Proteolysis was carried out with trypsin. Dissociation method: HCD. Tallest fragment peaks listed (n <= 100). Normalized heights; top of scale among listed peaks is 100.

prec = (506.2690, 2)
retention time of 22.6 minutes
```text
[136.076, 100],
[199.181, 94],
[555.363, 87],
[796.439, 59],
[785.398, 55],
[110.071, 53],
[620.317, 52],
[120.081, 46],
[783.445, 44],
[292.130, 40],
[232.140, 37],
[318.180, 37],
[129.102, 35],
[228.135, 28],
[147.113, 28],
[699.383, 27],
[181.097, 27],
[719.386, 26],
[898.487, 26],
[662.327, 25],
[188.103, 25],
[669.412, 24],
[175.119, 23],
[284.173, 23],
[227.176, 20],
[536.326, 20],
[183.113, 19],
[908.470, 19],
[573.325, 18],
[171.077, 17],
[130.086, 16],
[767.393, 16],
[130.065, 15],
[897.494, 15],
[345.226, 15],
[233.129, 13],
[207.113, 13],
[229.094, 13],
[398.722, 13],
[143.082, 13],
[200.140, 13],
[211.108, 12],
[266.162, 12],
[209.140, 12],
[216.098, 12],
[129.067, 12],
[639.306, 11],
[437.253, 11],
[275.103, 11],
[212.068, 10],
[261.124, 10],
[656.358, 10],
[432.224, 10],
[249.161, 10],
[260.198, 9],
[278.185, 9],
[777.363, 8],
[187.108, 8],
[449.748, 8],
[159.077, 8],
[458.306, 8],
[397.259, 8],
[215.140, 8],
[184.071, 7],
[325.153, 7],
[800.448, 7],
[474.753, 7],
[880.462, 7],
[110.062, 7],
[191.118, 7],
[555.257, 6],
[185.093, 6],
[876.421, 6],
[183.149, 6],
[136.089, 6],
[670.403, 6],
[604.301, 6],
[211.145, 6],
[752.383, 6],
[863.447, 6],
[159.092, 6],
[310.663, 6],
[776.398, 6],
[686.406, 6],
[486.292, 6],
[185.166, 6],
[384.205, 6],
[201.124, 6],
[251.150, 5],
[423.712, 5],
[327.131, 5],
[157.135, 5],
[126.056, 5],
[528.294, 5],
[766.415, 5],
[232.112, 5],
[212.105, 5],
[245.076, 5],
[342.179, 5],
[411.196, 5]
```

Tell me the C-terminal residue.
Arginine (R).

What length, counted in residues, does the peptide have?
A total of 8 residues.

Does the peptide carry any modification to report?
None.

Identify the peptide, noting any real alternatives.
NTPYVYVR
Certainty: confident

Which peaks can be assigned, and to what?
175.119  y1
437.253  y3
536.326  y4
699.383  y5
796.439  y6
398.722  y6 2+
897.494  y7
216.098  b2
880.462  y7-NH3
188.103  a2
136.076  imm. Y

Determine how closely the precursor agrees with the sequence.
The expected m/z is 506.2665, making the error +4.9 ppm.

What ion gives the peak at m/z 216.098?
The signal at m/z 216.098 is annotated b2: the first 2 residues (NT), charge 1+.